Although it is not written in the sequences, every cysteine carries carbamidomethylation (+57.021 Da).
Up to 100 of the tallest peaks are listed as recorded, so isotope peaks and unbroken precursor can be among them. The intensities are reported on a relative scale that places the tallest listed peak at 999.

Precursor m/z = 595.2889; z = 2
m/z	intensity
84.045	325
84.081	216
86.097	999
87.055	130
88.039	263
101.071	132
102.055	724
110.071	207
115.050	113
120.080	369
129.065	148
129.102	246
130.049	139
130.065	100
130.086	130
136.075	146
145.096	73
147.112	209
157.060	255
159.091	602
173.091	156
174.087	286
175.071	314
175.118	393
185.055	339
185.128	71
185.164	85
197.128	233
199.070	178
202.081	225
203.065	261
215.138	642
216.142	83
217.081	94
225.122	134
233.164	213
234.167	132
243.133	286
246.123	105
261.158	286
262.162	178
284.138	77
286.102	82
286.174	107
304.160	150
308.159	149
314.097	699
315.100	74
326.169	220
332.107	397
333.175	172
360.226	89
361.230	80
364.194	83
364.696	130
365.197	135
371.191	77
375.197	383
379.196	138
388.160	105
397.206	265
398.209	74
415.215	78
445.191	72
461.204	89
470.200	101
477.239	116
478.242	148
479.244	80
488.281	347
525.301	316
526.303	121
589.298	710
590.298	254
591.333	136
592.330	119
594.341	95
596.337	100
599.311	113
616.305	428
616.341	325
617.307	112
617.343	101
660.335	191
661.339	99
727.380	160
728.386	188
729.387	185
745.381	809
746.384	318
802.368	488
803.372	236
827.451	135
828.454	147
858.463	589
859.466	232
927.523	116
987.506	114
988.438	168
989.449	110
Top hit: DSELEQLAER (0.99)
Modifications: none | Chemical formula: C48H80N14O21 | Theoretical neutral mass: 1188.5622 Da | Mass error: +0.8 ppm | Matched intensity: 39% | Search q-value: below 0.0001 | Species: Sparus aurata | Measured neutral mass: 1188.563 Da
Assignments: {"86.097": "L/I immonium", "745.381": "y6", "102.055": "E immonium", "314.097": "b3-H2O", "858.463": "y7", "332.107": "b3", "175.118": "y1", "375.197": "y3", "488.281": "y4", "185.055": "b2-H2O", "616.341": "y5", "84.045": "E-H2O immonium", "746.384": "y6 M+1", "175.071": "a2", "88.039": "a1", "203.065": "b2", "859.466": "y7 M+1", "304.160": "y2", "101.071": "Q immonium", "987.506": "y8", "599.311": "y5-NH3", "617.343": "y5 M+1", "371.191": "LEQ internal", "315.100": "b3-H2O M+1", "445.191": "b4"}
Probably co-isolated: NSWGEPWGEK, 2+, precursor 595.26. Ions: y1 147.112, b2 202.081, y3 333.175, b3 388.160, y5 616.305, y7 802.368

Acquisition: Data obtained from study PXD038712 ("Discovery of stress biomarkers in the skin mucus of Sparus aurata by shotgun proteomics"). Biological source: Sparus aurata. Recorded for this sample: material: skin mucus; treatment: hypoxia. Peptides were generated by digestion with trypsin. MS/MS acquired on Q Exactive.